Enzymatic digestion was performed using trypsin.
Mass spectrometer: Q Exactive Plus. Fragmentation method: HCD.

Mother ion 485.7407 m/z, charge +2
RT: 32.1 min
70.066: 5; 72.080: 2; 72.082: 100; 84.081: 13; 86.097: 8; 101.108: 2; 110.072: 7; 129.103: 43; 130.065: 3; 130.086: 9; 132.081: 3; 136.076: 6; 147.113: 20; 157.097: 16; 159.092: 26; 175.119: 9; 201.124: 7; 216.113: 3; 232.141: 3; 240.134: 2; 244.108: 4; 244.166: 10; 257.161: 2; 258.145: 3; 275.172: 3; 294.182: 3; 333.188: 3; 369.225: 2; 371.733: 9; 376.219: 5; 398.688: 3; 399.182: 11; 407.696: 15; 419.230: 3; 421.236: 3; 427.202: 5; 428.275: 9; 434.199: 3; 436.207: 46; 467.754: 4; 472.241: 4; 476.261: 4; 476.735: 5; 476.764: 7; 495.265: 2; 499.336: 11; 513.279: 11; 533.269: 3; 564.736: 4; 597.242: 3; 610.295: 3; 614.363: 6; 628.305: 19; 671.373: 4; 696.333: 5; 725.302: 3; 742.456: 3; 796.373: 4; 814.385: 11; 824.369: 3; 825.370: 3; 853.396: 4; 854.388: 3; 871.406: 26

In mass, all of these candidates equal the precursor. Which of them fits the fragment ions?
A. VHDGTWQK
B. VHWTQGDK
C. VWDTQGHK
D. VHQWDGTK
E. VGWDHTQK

VGWDHTQK (E).

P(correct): 99%
Labelled peaks: 436.207 [y7^2] | 129.103 [a2] | 871.406 [y7] | 159.092 [Imm-W] | 147.113 [y1] | 628.305 [y5] | 157.097 [b2] | 407.696 [y6^2] | 84.081 [Imm-K-NH3] | 814.385 [y6] | 513.279 [y4] | 399.182 [y6-NH3^2] | 130.086 [y1-NH3] | 110.072 [Imm-H] | 427.202 [y7-H2O^2] | 476.735 [precursor-H2O^2] | 376.219 [y3] | 244.108 [int GW] | 853.396 [y7-H2O] | 796.373 [y6-H2O] | 275.172 [y2] | 216.113 [int GW-CO] | 258.145 [y2-NH3] | 854.388 [y7-NH3] | 825.370 [b7 M+1] | 398.688 [y6-H2O^2] | 824.369 [b7] | 610.295 [y5-H2O] | 72.080 [Imm-V] | 101.108 [Imm-K] | 495.265 [y4-H2O] | 257.161 [y2-H2O]
Another precursor seems to contribute: DLKDPVKR/2 at m/z 485.79, with 175.119 [y1] | 472.241 [b4] | 499.336 [y4] | 614.363 [y5] | 742.456 [y6]